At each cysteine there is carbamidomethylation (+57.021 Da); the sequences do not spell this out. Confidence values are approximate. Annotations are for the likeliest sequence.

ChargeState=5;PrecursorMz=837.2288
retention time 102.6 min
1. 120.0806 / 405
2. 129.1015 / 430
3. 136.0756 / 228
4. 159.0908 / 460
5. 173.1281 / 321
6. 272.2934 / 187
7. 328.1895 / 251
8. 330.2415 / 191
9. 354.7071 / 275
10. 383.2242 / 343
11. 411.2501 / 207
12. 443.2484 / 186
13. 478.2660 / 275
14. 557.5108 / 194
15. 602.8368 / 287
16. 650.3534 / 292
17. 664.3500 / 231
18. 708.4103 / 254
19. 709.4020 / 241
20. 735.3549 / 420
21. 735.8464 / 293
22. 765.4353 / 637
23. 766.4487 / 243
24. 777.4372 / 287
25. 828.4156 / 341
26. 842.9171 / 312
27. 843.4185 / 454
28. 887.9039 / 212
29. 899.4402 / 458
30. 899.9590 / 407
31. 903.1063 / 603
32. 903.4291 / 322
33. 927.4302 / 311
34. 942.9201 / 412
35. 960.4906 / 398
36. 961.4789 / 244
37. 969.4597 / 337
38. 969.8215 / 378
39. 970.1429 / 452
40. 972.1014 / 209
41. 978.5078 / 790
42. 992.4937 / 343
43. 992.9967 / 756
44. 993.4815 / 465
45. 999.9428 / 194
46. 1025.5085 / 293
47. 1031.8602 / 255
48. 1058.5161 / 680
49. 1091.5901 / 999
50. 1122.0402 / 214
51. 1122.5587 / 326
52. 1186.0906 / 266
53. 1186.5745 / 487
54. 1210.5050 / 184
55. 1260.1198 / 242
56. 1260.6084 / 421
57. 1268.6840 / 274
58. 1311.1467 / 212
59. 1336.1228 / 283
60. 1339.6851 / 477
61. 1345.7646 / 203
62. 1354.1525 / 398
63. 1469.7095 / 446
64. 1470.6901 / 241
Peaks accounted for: 120.0806 immonium F; 136.0756 immonium Y; 159.0908 immonium W; 354.7071 y6(2+); 383.2242 y7(2+); 411.2501 y3; 478.2660 b4; 602.8368 b11(2+); 664.3500 b5; 708.4103 y6; 735.3549 y13(2+); 765.4353 y7; 777.4372 b6; 842.9171 y15(2+); 843.4185 y15(2+) M+1; 903.1063 y23(3+); 960.4906 b9-18; 961.4789 b9-17; 969.8215 y25(3+); 978.5078 b9; 992.4937 y17(2+); 992.9967 y17(2+) M+1; 993.4815 y26(3+); 1091.5901 b10; 1122.0402 y19(2+); 1186.5745 y20(2+); 1260.1198 y21(2+); 1354.1525 y23(2+); 1469.7095 y13
Best match: KYSVWIGGSILASLSTFQ(+0.98)QMWISKPEYDEAGPSIVHR (confidence 35%); alternatively KYSVWIGGSILASLSTFQQ(+0.98)MWISKPEYDEAGPSIVHR (confidence 30%); alternatively KYSVWIGGSILASLSTFQQMWISKPEYDEAGPSIVHR picked at isotope +1 (confidence 25%)
Protein: Actin, gamma-enteric smooth muscle (ACTG2, P63267)
Measured neutral mass: 4181.108 Da

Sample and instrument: The sample comes from Homo sapiens. The digest was prepared with trypsin. Acquired with HCD fragmentation.